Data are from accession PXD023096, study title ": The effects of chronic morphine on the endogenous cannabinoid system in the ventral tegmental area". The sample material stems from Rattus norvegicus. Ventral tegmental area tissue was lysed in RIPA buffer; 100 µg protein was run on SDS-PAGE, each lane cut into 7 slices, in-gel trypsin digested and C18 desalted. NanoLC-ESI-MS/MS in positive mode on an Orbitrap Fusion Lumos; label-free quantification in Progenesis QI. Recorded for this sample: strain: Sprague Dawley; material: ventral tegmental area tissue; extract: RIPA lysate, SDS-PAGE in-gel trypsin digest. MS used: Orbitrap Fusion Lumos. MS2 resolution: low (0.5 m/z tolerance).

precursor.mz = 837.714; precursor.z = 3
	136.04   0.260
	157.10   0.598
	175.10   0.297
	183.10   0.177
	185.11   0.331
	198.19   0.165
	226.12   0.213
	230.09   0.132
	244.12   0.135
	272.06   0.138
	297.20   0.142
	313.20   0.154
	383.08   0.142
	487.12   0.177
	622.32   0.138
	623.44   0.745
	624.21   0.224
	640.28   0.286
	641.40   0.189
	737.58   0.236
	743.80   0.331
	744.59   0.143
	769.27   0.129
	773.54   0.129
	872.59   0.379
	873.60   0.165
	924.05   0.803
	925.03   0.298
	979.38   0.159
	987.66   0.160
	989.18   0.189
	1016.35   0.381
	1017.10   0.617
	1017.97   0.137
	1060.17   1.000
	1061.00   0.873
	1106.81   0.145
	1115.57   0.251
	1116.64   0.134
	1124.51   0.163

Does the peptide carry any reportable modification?
Yes. Modification list: phosphorylation on S4.

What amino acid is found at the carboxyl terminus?
It is arginine (R).

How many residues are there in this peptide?
23 residues long.

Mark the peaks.
175.10 y1 +R, 640.28 y5, 769.27 y6 +E, 623.44 y10^2, 737.58 y12^2 +LD, 872.59 y16^2, 924.05 y17^2 +C, 1016.35 y19^2 +GQ, 185.11 b2 +AL, 313.20 b3 +Q, 622.32 y5-H2O, 743.80 y21-H3PO4^3, 157.10 a2 or y1-H2O, 272.06 y2-H2O or y4^2

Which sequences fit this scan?
ALQS[Phospho]GQCAGAALDVFTEEPPRDR, 99%

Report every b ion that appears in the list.
b2 and b3.

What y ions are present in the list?
y1, y5, y6, y10, y12, y16, y17 and y19.

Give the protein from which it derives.
D-3-phosphoglycerate dehydrogenase (Phgdh, O08651), residues 248 to 270.